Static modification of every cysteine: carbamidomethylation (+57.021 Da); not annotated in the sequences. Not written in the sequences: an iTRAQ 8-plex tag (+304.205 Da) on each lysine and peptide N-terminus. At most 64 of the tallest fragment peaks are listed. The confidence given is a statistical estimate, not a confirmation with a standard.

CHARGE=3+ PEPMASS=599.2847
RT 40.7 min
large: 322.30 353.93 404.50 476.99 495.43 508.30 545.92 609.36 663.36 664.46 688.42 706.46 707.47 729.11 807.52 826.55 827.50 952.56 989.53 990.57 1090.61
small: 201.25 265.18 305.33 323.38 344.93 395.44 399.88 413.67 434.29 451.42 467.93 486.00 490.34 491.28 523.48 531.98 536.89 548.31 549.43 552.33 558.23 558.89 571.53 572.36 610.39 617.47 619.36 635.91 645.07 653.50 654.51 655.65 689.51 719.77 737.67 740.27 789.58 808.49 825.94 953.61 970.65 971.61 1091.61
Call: ENDYYTPTGEFR
Estimated confidence: 99%
Molecular formula: C73[13C]7H114N19[15N]O27; Theoretical neutral mass: 1794.8367 Da; Explained intensity: 83%; Bonds covered: 9 of 11; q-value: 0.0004; Protein: Dolichyl-diphosphooligosaccharide--protein glycosyltransferase subunit STT3A (Stt3a, A0A8I6AND0); Precursor neutral mass: 1794.832 Da
Peaks accounted for:
322.30	y_2
344.93	y_6-H2O²⁺
353.93	y_6²⁺
395.44	y_7-H2O²⁺
404.50	y_7²⁺
434.29	b_1 or y_3-NH3
451.42	y_3
476.99	y_8-H2O²⁺
486.00	y_8²⁺
490.34	y_4-H2O
495.43	b_5²⁺
508.30	y_4
536.89	b_6-H2O²⁺
545.92	b_6²⁺
548.31	b_2
609.36	y_5
610.39	y_5+i
635.91	b_8-H2O²⁺
645.07	b_8²⁺
663.36	b_3
664.46	b_3+i
688.42	y_6-H2O
689.51	y_6-H2O+i
706.46	y_6
707.47	y_6+i
729.11	b_10-H2O²⁺
789.58	y_7-H2O
807.52	y_7
826.55	b_4
827.50	b_4+i
952.56	y_8-H2O
953.61	y_8-H2O+i
970.65	y_8
989.53	b_5
990.57	b_5+i
1090.61	b_6
1091.61	b_6+i

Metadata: In terms of species, the sample is from Rattus rattus. Conditions of this sample: material: INS-1E insulinoma cells; strain: INS-1E. Proteins were cut into peptides with trypsin. Which instrument and fragmentation? LTQ Orbitrap Velos and CID. Fragment tolerance: 0.5 m/z.